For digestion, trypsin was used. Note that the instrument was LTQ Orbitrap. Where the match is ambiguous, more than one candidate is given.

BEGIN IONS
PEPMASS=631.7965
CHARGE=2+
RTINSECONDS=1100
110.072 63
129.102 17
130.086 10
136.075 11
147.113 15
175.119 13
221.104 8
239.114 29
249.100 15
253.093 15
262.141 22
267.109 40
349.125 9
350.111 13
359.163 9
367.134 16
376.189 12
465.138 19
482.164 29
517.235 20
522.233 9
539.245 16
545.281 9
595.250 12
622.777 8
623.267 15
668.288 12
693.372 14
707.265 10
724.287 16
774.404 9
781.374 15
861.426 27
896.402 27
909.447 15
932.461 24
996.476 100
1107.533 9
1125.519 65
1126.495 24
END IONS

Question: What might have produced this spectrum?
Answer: HESSELQNYR - 99%

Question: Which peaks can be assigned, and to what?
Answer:
110.072: Imm-H
136.075: Imm-Y
175.119: y1
239.114: a2
249.100: b2-H2O
267.109: b2
693.372: y5
909.447: y7
996.476: y8
1125.519: y9